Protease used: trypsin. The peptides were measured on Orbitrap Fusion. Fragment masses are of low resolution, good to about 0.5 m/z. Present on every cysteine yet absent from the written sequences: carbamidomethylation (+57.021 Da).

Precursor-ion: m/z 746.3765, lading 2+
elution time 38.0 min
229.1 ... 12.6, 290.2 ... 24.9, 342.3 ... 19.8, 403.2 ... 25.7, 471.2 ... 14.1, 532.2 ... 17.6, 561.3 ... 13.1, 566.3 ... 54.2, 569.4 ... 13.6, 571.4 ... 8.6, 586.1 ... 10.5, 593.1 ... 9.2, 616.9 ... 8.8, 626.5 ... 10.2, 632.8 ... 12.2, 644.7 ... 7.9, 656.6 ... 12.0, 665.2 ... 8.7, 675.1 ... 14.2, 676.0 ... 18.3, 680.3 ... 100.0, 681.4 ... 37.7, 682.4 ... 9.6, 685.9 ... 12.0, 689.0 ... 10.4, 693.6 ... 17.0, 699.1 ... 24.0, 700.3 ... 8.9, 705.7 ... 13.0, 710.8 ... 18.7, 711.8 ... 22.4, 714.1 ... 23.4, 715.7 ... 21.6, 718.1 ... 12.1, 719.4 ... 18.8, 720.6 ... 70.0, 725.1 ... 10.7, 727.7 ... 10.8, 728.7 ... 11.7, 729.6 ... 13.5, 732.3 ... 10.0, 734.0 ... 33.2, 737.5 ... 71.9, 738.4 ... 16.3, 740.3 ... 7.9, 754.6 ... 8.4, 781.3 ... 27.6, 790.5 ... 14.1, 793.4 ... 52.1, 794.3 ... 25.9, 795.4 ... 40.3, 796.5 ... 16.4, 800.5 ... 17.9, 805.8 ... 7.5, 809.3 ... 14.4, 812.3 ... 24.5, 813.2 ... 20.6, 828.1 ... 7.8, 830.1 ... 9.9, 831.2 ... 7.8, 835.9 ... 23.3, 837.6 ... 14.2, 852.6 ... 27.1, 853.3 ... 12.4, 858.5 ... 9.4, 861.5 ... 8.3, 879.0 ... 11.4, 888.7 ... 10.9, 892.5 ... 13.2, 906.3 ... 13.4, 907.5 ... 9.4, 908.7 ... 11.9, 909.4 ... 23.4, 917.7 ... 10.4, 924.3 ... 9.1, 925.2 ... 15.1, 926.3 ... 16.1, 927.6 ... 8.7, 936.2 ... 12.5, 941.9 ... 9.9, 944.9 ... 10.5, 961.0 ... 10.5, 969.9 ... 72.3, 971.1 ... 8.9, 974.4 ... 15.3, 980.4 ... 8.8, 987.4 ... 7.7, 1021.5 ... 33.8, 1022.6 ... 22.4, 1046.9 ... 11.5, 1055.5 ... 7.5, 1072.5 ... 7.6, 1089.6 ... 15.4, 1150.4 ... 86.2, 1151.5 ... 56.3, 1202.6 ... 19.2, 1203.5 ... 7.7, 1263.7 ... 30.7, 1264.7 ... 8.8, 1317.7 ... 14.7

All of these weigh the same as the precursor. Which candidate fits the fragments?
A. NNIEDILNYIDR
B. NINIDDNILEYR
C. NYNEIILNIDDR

A. Matched fragment ions of the b and y series: 21 for A, 7 for B and 7 for C.

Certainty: high
Labelled peaks: 680.3 -> y5, 1150.4 -> y9, 737.5 -> precursor-H2O++, 1151.5 -> y9 isotope, 566.3 -> y4, 793.4 -> y6, 681.4 -> y5 isotope, 1021.5 -> y8, 1263.7 -> y10, 403.2 -> y3, 290.2 -> y2, 812.3 -> b7, 699.1 -> b6, 909.4 -> b8-NH3, 1022.6 -> y8 isotope, 342.3 -> b3, 1202.6 -> b10, 926.3 -> b8, 1089.6 -> b9, 1317.7 -> b11, 471.2 -> b4, 569.4 -> b5-NH3, 906.3 -> y7, 229.1 -> b2, 586.1 -> b5, 907.5 -> y7 isotope, 700.3 -> b6 isotope, 1264.7 -> y10 isotope, 1203.5 -> b10 isotope, 1072.5 -> b9-NH3